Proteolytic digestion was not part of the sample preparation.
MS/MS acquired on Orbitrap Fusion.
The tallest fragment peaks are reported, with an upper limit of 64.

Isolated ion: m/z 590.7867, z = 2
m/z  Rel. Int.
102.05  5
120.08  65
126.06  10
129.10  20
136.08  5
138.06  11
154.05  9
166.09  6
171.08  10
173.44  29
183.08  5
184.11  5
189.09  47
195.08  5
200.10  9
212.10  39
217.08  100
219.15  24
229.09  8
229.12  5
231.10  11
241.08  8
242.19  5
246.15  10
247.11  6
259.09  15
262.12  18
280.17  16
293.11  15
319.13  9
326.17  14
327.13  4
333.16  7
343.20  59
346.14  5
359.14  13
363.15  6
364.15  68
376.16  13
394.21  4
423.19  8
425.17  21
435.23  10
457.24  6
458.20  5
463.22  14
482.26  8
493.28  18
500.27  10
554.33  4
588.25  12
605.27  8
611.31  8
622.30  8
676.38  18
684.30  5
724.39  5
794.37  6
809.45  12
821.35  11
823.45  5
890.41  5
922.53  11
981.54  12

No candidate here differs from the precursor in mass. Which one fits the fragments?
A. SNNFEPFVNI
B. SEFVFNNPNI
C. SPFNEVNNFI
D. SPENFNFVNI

It is B, SEFVFNNPNI.

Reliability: 99%
Fragment annotation: 217.08 b2; 364.15 b3; 120.08 Imm-F; 343.20 y3; 189.09 a2; 212.10 int NP; 262.12 int FN; 463.22 b4; 326.17 y3-NH3; 376.16 int FNN; 821.35 b7-NH3; 435.23 a4; 246.15 y2; 229.09 int NN; 457.24 y4; 346.14 b3-H2O; 102.05 Imm-E; 229.12 y2-NH3; 184.11 int NP-CO; 394.21 int FVF